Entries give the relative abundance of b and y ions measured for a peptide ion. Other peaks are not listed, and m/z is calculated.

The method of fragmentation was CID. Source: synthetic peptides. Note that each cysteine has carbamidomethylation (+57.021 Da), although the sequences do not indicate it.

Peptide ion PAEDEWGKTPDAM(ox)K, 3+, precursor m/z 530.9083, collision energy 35
747.332  100 y13(2+)
711.814  70 y12(2+)
613.770  65 b11(2+)
577.265  47 y5
365.185  46 y3
525.258  43 y9(2+)
589.779  32 y10(2+)
413.167  31 b4
678.313  29 y6
507.730  22 b9(2+)
647.293  20 y11(2+)
913.405  19 b8
542.209  15 b5
298.140  10 b3
728.289  10 b6
289.136  9 y5(2+)
339.660  9 y6(2+)
169.097  8 b2
403.707  8 y7(2+)
649.288  8 b12(2+)
785.310  7 b7
432.218  6 y8(2+)
480.212  6 y4
722.806  6 b13(2+)
863.429  6 y8
457.206  4 b8(2+)
1014.453  4 b9
294.148  3 y2
556.256  2 b10(2+)
806.408  2 y7

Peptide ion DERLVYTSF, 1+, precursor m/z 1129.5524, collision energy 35
1014.525  100 y8
885.483  16 y7
964.473  5 b8
877.441  2 b7
401.178  1 b3
613.330  1 b5
776.394  1 b6

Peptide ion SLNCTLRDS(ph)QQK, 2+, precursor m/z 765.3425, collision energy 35
960.457  100 b8
570.228  48 y4
665.284  48 y10(2+)
845.430  43 b7
721.827  25 y11(2+)
608.263  23 y9(2+)
1383.572  21 b11
685.255  18 y5
403.230  14 y3
841.356  14 y6
689.329  12 b6
692.290  10 b11(2+)
954.440  8 y7
1255.514  8 b10
576.245  6 b5
315.166  5 b3
475.197  5 b4
1215.519  5 y9
275.171  4 y2
423.219  4 b7(2+)
1055.488  4 y8
528.248  2 y8(2+)
628.260  2 b10(2+)
1127.455  2 b9
1329.562  1 y10

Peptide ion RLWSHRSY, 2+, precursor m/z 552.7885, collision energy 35
543.304  100 b4
462.252  92 b7(2+)
270.192  36 b2
340.685  27 b5(2+)
835.385  23 y6
836.464  12 b6
182.081  7 y1
418.196  6 y6(2+)
456.272  3 b3
474.738  3 y7(2+)
923.496  3 b7
425.214  2 y3
562.273  2 y4
680.363  2 b5

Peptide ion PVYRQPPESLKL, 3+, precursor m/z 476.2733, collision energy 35
615.846  100 y10(2+)
665.380  17 y11(2+)
460.313  16 y4
644.352  11 b5
392.234  10 y7(2+)
648.359  10 b11(2+)
371.206  9 b6(2+)
527.769  9 b9(2+)
322.679  8 b5(2+)
686.408  7 y6
456.263  6 y8(2+)
197.128  5 b2
484.253  5 b8(2+)
584.311  5 b10(2+)
783.461  4 y7
260.197  3 y2
419.732  3 b7(2+)
516.293  3 b4
534.314  3 y9(2+)
589.356  3 y5
343.708  2 y6(2+)
1054.532  2 b9
1167.616  2 b10

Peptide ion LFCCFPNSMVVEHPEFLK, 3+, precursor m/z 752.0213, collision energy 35
997.452  100 y16(2+)
917.437  65 y15(2+)
998.531  63 y8
763.887  45 y13(2+)
837.421  38 y14(2+)
715.361  15 y12(2+)
421.190  12 b3
633.361  8 y5
728.289  8 b5
770.420  7 y6
261.160  5 b2
899.462  5 y7
1070.986  4 y17(2+)
1097.599  4 y9
581.221  3 b4
385.713  2 y6(2+)
499.769  2 y8(2+)
614.823  2 y10(2+)
811.352  2 b13(2+)
924.399  2 b15(2+)
1054.476  2 b17(2+)
407.265  1 y3
549.303  1 y9(2+)
658.339  1 y11(2+)

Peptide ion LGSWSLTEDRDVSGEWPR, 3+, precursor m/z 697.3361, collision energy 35
823.892  100 y14(2+)
723.847  53 b13(2+)
960.448  40 y16(2+)
731.347  37 y6
916.932  37 y15(2+)
989.457  37 b9
780.376  36 y13(2+)
680.331  28 b12(2+)
608.789  19 y10(2+)
644.315  17 y5
673.310  15 y11(2+)
630.796  13 b11(2+)
458.251  9 y3
551.275  8 y9(2+)
415.711  7 y7(2+)
830.416  5 y7
258.145  4 b3
444.224  4 b4
816.879  4 b15(2+)
945.442  4 y8
272.172  3 y2
531.256  3 b5
587.294  3 y4
366.177  1 y6(2+)
745.388  1 b7
909.918  1 b16(2+)

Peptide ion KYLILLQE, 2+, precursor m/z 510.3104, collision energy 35
502.287  100 y4
518.334  71 b4
744.502  68 b6
631.418  66 b5
872.560  50 b7
389.203  42 y3
276.119  35 y2
405.250  20 b3
615.371  18 y5
436.784  14 b7(2+)
372.755  13 b6(2+)
148.060  6 y1
292.166  3 b2
728.455  3 y6
259.670  1 b4(2+)

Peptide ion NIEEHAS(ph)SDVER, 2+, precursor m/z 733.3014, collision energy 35
676.280  100 y11(2+)
403.230  65 y3
605.289  59 y5
623.278  54 b5
694.315  49 b6
980.383  44 y8
619.738  38 y10(2+)
772.287  32 y6
1063.373  26 b9
490.695  22 y8(2+)
357.177  21 b3
843.324  19 y7
518.257  16 y4
304.162  15 y2
486.219  15 b4
228.134  14 b2
1109.426  12 y9
1238.469  12 y10
1291.484  11 b11
1162.441  10 b10
555.217  9 y9(2+)
948.346  5 b8
861.314  3 b7
386.647  2 y6(2+)
581.724  2 b10(2+)
646.246  2 b11(2+)
532.190  1 b9(2+)